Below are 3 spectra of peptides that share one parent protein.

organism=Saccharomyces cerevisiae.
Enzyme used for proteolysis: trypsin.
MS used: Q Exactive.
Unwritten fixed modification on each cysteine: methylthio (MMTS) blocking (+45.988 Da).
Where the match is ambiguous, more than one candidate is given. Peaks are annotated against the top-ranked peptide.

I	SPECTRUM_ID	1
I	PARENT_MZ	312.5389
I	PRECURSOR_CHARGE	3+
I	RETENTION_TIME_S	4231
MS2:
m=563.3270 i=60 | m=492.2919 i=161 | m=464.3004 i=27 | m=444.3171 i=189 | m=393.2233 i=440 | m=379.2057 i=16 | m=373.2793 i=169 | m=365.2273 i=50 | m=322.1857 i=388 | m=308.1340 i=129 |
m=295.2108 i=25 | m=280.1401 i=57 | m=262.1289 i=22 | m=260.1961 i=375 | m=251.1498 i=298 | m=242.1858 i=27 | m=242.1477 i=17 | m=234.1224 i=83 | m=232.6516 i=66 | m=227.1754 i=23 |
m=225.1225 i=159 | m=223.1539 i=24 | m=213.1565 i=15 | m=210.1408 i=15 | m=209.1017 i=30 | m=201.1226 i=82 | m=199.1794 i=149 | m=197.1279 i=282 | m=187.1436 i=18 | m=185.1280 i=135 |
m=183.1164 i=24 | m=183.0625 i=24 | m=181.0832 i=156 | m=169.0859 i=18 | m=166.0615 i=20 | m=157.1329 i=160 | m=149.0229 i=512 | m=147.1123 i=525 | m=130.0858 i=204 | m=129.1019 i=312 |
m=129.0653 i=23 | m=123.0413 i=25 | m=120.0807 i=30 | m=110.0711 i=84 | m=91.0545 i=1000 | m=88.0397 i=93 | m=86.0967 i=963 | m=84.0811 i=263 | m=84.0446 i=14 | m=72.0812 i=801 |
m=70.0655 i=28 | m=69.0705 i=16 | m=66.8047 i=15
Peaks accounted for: 147.1123 = y1 +K, 260.1961 = y2 +I, 373.2793 = y3 +L, 187.1436 = y3²⁺, 444.3171 = y4 +A, 251.1498 = b2 +LH, 322.1857 = b3 +A, 393.2233 = b4 +A, 492.2919 = b5 +V, 563.3270 = b6 +A, 129.1019 = y1-H2O, 130.0858 = y1-NH3, 242.1858 = y2-H2O, 223.1539 = a2, 365.2273 = a4, 464.3004 = a5, 157.1329 = int. AL-CO, 185.1280 = int. AL, 199.1794 = int. LI-CO, 209.1017 = int. HA, 227.1754 = int. LI, 242.1477 = int. AAV, 280.1401 = int. HAA, 379.2057 = int. HAAV, 72.0812 = imm V, 84.0811 = imm K-NH3, 86.0967 = imm L/I, 110.0711 = imm H
Candidates: {"LHAAVALIK": "confident"}

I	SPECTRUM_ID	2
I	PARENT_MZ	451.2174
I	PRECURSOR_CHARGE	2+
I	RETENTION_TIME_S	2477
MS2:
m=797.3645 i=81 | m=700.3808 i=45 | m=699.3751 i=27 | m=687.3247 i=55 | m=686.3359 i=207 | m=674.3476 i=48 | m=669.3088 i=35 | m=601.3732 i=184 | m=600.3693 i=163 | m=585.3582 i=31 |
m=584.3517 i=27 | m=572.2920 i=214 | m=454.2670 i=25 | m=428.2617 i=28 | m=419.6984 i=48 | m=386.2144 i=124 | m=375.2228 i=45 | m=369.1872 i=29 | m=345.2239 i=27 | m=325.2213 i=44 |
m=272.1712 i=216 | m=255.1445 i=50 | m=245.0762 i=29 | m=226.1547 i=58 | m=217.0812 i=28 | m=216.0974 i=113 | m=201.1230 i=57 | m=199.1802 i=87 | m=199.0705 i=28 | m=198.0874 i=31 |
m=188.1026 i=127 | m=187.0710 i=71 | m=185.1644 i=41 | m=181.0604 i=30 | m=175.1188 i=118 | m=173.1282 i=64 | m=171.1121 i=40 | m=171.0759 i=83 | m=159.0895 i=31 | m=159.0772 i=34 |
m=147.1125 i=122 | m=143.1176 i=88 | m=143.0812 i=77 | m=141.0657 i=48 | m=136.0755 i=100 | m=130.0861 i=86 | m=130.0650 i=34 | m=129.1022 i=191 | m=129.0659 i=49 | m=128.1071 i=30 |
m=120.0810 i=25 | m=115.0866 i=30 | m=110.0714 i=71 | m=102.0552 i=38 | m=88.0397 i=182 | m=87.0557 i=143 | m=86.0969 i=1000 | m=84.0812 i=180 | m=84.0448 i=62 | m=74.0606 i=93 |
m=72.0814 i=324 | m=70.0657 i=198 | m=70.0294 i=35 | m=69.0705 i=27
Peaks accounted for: 175.1188 = y1 +R, 272.1712 = y2 +P, 386.2144 = y3 +N, 572.2920 = y4 +W, 686.3359 = y5 +N, 216.0974 = b2 +NT, 255.1445 = y2-NH3, 369.1872 = y3-NH3, 669.3088 = y5-NH3, 198.0874 = b2-H2O, 199.0705 = b2-NH3, 87.0557 = a1, 188.1026 = a2, 70.0657 = imm P, 74.0606 = imm T, 159.0895 = imm W
Candidates: {"NTNWNPR": "confident"}

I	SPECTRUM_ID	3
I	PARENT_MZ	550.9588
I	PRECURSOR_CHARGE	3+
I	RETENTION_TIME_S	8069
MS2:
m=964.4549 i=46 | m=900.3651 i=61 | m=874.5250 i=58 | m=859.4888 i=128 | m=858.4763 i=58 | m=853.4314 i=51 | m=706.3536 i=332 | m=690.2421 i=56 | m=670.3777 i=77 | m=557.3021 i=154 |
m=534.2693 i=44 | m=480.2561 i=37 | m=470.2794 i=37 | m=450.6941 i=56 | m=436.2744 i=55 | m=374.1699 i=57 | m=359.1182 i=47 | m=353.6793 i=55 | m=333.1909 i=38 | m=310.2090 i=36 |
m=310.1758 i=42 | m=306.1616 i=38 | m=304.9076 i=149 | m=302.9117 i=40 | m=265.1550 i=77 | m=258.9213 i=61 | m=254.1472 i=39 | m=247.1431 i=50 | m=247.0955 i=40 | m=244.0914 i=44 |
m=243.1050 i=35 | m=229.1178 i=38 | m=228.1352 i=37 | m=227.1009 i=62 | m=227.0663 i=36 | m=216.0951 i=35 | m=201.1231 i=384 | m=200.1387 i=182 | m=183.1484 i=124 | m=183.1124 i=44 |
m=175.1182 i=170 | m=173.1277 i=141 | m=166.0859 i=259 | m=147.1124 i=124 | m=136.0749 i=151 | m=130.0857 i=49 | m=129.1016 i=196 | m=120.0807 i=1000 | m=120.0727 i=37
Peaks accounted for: 147.1124 = y1 +K, 333.1909 = y2 +W, 480.2561 = y3 +F, 706.3536 = y5 +PE, 353.6793 = y5²⁺, 853.4314 = y6 +F, 470.2794 = b4, 557.3021 = b5 +S, 670.3777 = b6 +I, 129.1016 = y1-H2O, 130.0857 = y1-NH3, 964.4549 = y7-NH3, 374.1699 = int. FPE, 120.0807 = imm F
Candidates: {"KVQNSIQFPEFWK": "confident"}

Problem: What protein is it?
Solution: rDNA transcriptional regulator POL5 (POL5, P39985).

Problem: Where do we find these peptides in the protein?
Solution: LHAAVALIK (22-30), NTNWNPR (281-287), KVQNSIQFPEFWK (321-333).

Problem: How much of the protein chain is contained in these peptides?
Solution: 29 of 1022 residues, which is 3%.